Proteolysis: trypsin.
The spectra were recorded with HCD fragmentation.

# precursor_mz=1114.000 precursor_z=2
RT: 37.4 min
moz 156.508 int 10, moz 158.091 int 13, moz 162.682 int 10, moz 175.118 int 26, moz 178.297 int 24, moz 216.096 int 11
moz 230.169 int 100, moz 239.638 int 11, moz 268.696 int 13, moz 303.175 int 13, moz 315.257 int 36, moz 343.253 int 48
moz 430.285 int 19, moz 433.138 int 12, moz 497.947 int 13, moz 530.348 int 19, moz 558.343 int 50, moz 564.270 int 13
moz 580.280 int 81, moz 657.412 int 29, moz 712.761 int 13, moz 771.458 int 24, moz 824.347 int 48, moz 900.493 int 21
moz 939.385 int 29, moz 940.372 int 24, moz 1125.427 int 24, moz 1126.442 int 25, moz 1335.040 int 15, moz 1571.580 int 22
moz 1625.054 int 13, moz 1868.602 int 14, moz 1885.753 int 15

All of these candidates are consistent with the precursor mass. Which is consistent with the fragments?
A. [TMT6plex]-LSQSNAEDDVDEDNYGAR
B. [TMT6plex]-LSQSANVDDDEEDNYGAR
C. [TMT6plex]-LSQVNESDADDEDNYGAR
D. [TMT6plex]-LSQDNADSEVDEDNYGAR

C, sequence [TMT6plex]-LSQVNESDADDEDNYGAR. Match counts for b and y ions: 8 for A, 7 for B, 12 for C and 8 for D.

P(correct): 99%
Peak identities:
* 158.091 = y1-NH3
* 175.118 = y1
* 216.096 = internal-SQ
* 230.169 = tag ion
* 303.175 = y3
* 315.257 = a1
* 343.253 = b1
* 430.285 = b2
* 530.348 = a3
* 558.343 = b3
* 580.280 = y5
* 657.412 = b4
* 771.458 = b5
* 824.347 = y7
* 900.493 = b6
* 939.385 = y8
* 1125.427 = y10